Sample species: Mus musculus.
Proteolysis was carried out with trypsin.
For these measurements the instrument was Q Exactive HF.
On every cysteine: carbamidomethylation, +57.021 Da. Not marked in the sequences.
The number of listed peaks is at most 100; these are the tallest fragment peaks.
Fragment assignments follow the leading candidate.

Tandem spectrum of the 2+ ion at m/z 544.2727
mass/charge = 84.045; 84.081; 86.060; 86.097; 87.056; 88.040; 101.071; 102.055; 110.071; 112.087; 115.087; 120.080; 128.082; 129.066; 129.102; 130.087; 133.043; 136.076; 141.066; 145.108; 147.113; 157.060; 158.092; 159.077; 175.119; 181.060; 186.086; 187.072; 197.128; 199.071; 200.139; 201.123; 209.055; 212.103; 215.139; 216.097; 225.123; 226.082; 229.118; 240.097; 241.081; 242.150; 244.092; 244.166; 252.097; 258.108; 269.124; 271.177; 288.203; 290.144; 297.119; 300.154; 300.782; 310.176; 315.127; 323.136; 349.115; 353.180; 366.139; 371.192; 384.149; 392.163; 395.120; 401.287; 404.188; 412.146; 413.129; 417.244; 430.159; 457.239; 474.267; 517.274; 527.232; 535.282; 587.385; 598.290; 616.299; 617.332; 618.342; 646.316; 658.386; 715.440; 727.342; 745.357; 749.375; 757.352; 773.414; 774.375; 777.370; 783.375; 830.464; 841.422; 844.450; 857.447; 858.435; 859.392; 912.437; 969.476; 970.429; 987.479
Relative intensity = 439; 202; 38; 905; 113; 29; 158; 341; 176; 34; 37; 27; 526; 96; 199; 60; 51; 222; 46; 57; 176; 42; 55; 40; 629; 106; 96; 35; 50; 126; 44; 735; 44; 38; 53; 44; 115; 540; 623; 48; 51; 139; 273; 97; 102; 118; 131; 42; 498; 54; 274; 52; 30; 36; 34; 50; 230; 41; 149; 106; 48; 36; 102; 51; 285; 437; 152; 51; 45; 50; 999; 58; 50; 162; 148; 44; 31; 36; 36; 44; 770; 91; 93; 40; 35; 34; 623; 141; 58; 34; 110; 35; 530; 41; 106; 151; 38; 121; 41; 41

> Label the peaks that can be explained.
474.267,y(4)
86.097,Imm-L/I
658.386,y(6)
201.123,internal DL-CO
175.119,y(1)
229.118,internal DL
773.414,y(7)
226.082,b(2)-H2O
844.450,y(8)
288.203,y(2)
84.045,Imm-E-H2O
412.146,b(4)-H2O
102.055,a(1)
297.119,b(3)-H2O
244.092,b(2)
101.071,internal AG-CO
413.129,b(4)-NH3
242.150,internal LAG
258.108,internal AGE
87.056,Imm-N
371.192,internal ADLA
186.086,internal NA
129.066,internal AG
158.092,y(1)-NH3
300.154,internal ADL
417.244,y(3)
457.239,y(4)-NH3
240.097,internal AGE-H2O
430.159,b(4)
216.097,a(2)
271.177,y(2)-NH3
159.077,internal AD-CO
187.072,internal AD
112.087,Imm-R-NH3
315.127,b(3)
88.040,Imm-D

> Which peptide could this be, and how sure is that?
  ENADLAGELR: 0.99

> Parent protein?
Myosin-11 (Myh11, O08638), residues 1232 to 1241.

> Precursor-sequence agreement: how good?
The theoretical m/z is 544.2726, which gives an error of +0.3 ppm.

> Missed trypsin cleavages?
None present.